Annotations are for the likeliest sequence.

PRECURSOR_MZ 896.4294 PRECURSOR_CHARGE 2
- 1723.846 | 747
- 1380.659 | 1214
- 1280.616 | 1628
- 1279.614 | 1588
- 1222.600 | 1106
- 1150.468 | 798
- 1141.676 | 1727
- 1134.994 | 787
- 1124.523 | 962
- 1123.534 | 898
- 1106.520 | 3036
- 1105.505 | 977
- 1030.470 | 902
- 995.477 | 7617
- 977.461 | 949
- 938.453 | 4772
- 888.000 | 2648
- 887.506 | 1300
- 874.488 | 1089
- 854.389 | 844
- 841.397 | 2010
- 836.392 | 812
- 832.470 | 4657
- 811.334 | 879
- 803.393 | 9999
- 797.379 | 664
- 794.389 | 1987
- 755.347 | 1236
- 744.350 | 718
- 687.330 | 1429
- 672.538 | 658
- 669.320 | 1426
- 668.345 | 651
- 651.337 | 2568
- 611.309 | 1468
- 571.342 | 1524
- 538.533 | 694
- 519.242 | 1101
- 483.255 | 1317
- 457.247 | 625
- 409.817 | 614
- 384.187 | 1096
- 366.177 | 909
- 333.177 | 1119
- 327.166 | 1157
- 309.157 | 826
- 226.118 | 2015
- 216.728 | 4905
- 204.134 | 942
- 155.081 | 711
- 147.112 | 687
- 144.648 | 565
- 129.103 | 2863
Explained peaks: 147.11 = y1 +K, 204.13 = y2 +G, 333.18 = y3 +E, 519.24 = y5 +GE, 687.33 = y7 +PA, 744.35 = y8 +G, 841.40 = y9 +P, 938.45 = y10 +P, 995.48 = y11 +G, 1123.53 = y12 +Q, 1222.60 = y13 +V, 1279.61 = y14 +G, 1380.66 = y15 +T, 803.39 = y18^2 +PGA, 669.32 = b8, 797.38 = b9 +Q, 854.39 = b10 +G, 129.10 = y1-H2O, 977.46 = y11-H2O, 1106.52 = y12-NH3, 794.39 = y18-H2O^2, 836.39 = b10-H2O, 155.08 = PG internal, 226.12 = PGA internal, 309.16 = GPPG internal, 327.17 = PGAT internal, 384.19 = PGATG internal, 483.26 = PGATGV internal, 1280.62 = y14 13C
Sequence: GEPGATGVQGPPGPAGEEGK (prob. 0.99)
Modified residues: none; Formula: C75H118N22O29; Monoisotopic mass: 1790.8435 Da; Matched intensity: 63%; Cleavages seen: 14 of 19; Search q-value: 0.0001; Source protein: Collagen alpha-1(I) chain (Col1a1, P11087); Taxon: Mus musculus; Residues whose order the peaks leave open: G1-E2, P3-A5, P14-A15, G16-E17

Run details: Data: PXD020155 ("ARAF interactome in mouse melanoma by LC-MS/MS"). The origin of the sample is Mus musculus. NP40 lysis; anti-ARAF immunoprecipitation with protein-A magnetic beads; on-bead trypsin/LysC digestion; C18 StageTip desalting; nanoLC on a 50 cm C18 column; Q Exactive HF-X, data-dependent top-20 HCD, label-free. Experimental condition: strain: NRAS-mutated mouse melanoma cells; material: cultured melanoma cells; medium: HAM F-12 with 10% fetal bovine serum; extract: anti-ARAF immunoprecipitation, on-bead tryptic digest. For digestion, trypsin was used. Acquisition: HCD on Q Exactive HF-X.